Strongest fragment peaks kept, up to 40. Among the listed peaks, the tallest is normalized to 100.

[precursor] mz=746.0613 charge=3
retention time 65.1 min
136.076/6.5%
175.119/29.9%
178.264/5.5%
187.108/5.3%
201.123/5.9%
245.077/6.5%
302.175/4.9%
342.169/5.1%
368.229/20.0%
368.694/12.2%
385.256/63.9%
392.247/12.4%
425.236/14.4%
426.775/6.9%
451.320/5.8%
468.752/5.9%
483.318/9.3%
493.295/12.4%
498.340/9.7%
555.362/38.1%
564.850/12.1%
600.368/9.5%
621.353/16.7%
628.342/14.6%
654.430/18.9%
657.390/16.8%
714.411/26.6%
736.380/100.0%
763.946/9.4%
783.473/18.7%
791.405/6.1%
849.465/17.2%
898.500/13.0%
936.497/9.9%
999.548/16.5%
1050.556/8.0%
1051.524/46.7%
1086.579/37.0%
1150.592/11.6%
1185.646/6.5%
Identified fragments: y1 = 175.119, internal VS = 187.108, internal LS = 201.123, internal DE = 245.077, y3-NH3 = 368.229, y3 = 385.256, b1 = 392.247, b2 = 493.295, y4 = 498.340, y5 = 555.362, b3 = 621.353, y6 = 654.430, b4 = 736.380, y7 = 783.473, b5 = 849.465, y8 = 898.500, b6 = 936.497, y9 = 999.548, b7 = 1051.524, y10 = 1086.579, b8 = 1150.592, y11 = 1185.646
Peptide call: (tmtpro)-STQDLSDVSTDEVGIPLR
Certainty: 0.99
Modifications: a TMTpro tag on the N-terminus; Theoretical neutral mass: 2235.1555 Da; Precursor mass error: +2.9 ppm; Matched intensity: 74%; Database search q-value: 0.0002; From protein: Sorbin and SH3 domain containing 1 (Sorbs1, A0A286YCI8); Species: Mus musculus; Measured neutral mass: 2235.162 Da; Residues the ladder does not order: P16-L17

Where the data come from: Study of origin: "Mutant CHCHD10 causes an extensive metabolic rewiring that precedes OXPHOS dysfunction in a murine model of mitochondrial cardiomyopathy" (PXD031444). Organism: Mus musculus. Recorded for this sample: material: heart. The sample was digested using trypsin. Fragmentation was carried out by HCD, with Orbitrap Fusion Lumos as the instrument.